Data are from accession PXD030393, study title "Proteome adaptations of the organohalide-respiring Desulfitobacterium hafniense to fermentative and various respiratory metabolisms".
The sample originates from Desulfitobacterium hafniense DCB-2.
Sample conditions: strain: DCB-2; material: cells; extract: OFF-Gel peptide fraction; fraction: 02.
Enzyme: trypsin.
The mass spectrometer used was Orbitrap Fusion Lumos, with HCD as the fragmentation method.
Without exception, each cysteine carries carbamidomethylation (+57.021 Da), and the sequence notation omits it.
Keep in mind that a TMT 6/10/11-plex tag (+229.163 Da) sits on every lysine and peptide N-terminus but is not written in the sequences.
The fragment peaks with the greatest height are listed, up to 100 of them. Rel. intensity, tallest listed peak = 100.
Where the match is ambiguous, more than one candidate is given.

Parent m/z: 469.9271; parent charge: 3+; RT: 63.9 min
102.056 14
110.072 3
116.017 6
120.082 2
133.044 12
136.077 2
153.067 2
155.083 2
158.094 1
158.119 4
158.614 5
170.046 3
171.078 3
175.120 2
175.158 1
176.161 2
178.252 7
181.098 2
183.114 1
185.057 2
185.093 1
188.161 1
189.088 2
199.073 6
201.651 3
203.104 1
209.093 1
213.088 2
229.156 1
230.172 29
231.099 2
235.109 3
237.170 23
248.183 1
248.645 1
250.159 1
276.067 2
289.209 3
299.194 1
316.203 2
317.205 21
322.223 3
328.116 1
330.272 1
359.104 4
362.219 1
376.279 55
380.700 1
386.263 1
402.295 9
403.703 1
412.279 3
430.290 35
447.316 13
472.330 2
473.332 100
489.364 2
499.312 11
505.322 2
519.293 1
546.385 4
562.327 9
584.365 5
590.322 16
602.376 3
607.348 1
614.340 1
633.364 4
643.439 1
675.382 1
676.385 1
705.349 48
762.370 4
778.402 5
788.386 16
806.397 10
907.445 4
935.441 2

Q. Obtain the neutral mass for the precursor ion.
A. The m/z less the proton mass (1.00728), all multiplied by 3, is 1406.759 Da.

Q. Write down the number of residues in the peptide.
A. 8 residues.

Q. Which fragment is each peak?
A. 376.279 y1, 473.332 y2, 237.170 y2^2, 602.376 y3, 317.205 b1, 430.290 b2, 590.322 b3, 705.349 b4, 806.397 b5, 935.441 b6, 584.365 y3-18, 412.279 b2-18, 788.386 b5-18, 289.209 a1, 402.295 a2, 562.327 a3, 778.402 a5, 907.445 a6, 203.104 internal TE-28, 213.088 internal TE-18, 231.099 internal TE, 276.067 internal CD, 102.056 Imm-E, 133.044 Imm-C(cam), 230.172 cleaved tag

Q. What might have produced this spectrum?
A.
* SLCDTEPK (near certain)

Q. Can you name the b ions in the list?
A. b1, b2, b3, b4, b5 and b6.

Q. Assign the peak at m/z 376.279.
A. m/z 376.279 = y1; the last residue (K), charge 1+.

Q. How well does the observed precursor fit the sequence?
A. The deviation from the calculated m/z of 469.9233 is +8.1 ppm.

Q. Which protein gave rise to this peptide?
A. Transcriptional regulator, AraC family (Dhaf_2210, B8FSN2), residues 175 to 182.